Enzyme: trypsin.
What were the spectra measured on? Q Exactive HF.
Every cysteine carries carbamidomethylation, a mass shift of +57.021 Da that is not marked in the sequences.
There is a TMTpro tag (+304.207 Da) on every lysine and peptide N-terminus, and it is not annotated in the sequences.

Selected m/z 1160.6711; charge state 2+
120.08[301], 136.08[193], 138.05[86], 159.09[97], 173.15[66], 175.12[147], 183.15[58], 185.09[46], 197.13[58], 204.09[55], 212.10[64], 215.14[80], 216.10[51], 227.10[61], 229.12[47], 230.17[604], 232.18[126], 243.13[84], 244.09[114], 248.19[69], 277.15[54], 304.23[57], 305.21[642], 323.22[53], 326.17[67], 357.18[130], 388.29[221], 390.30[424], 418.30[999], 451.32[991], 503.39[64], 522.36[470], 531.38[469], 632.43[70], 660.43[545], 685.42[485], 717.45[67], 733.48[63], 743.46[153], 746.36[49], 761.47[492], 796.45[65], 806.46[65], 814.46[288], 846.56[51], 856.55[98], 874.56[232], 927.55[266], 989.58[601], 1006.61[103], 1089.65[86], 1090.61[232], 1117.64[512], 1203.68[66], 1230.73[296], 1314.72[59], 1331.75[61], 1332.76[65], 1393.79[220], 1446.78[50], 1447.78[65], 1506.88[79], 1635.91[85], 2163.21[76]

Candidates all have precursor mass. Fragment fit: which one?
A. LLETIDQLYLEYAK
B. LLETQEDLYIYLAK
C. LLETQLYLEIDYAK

Pick A, LLETIDQLYLEYAK. Match counts for b and y ions: 20 for A, 6 for B and 8 for C.

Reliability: very high, 99%
Matched peaks:
m/z 451.32: y1
m/z 522.36: y2
m/z 685.42: y3
m/z 814.46: y4
m/z 927.55: y5
m/z 1090.61: y6
m/z 1203.68: y7
m/z 1331.75: y8
m/z 1446.78: y9
m/z 418.30: b1
m/z 531.38: b2
m/z 660.43: b3
m/z 761.47: b4
m/z 874.56: b5
m/z 989.58: b6
m/z 1117.64: b7
m/z 1230.73: b8
m/z 1393.79: b9
m/z 1506.88: b10
m/z 1635.91: b11
m/z 796.45: y4-H2O
m/z 1314.72: y8-NH3
m/z 743.46: b4-H2O
m/z 856.55: b5-H2O
m/z 390.30: a1
m/z 503.39: a2
m/z 632.43: a3
m/z 733.48: a4
m/z 846.56: a5
m/z 1089.65: a7
m/z 197.13: int. TI-H2O
m/z 215.14: int. TI
m/z 216.10: int. DQ-CO
m/z 229.12: int. ID
m/z 243.13: int. LE
m/z 244.09: int. DQ
m/z 277.15: int. LY
m/z 357.18: int. IDQ
m/z 136.08: immonium Y
m/z 305.21: cleaved tag
m/z 1332.76: y8 isotope
m/z 1447.78: y9 isotope